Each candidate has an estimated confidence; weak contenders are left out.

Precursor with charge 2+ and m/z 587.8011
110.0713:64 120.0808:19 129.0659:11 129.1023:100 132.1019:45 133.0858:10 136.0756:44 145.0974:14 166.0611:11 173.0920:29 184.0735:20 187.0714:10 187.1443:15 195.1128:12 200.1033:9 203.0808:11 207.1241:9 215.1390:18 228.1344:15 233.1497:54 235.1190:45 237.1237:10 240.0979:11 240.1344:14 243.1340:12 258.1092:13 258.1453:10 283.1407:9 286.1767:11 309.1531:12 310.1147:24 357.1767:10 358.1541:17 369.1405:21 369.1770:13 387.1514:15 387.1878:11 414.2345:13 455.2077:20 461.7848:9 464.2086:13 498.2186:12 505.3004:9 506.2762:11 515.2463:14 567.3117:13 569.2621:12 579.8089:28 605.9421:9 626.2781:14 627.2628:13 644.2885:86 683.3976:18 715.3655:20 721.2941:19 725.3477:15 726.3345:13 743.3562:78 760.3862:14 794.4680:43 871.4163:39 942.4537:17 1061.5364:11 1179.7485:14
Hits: {"KEEQEVQATL": "very strong, 99%"}
Mods: none; Chemical formula: C49H83N13O20; Share of listed intensity explained: 41%; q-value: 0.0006; Taxon: Homo sapiens; Neutral mass: 1173.588 Da; Residues whose order the peaks leave open: K1-E2
Annotation:
132.1019 y1
215.1390 y2-H2O
233.1497 y2
240.1344 b2-H2O
258.1453 b2
286.1767 y3-H2O
357.1767 QEV internal
369.1405 EEQ-H2O internal
369.1770 b3-H2O
387.1514 EEQ internal
387.1878 b3
414.2345 y4-H2O
498.2186 b4-NH3
515.2463 b4
626.2781 b5-H2O
627.2628 b5-NH3
644.2885 b5
715.3655 a6
725.3477 b6-H2O
726.3345 b6-NH3
743.3562 b6
871.4163 b7
942.4537 b8

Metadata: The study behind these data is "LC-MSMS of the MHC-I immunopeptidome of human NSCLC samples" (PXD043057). The biological source of the sample is Homo sapiens. Conditions of this sample: material: lung tumor tissue; clinical group: non-small cell lung carcinoma; extract: MHC class I immunoprecipitation (W6/32), eluted peptides. The peptides were measured without protease digestion. The spectra were recorded on orbitrap.